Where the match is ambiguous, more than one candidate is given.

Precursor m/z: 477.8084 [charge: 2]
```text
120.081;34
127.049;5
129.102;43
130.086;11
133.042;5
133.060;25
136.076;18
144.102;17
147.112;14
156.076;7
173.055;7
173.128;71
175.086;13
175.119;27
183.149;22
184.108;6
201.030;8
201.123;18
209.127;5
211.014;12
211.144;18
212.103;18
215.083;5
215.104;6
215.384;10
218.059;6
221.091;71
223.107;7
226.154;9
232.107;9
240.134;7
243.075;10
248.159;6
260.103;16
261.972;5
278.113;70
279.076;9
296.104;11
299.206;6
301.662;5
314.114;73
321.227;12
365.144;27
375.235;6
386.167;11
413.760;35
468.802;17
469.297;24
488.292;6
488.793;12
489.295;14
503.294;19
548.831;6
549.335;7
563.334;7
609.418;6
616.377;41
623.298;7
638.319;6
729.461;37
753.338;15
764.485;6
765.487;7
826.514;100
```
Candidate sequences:
1. KPLLQVTR [99%]
Mods: none; Formula: C43H79N13O11; Calculated mass: 953.6022 Da; Bonds covered: 6 of 7; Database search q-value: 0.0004; Measured neutral mass: 953.602 Da
Peak assignments:
y1 175.119
b2-NH3 209.127
b2 226.154
b3-H2O 321.227
y3 375.235
y7^2 413.760
precursor-H2O^2 468.802
precursor-NH3^2 469.297
y4 503.294
y5 616.377
y6 729.461
y7 826.514

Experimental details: Organism: Mus musculus. Recorded for this sample: material: prostate tissue small extracellular vesicles; extract: ultracentrifugation with iodixanol density cushion. The digesting enzyme was trypsin. Which instrument and fragmentation? Q Exactive HF and HCD.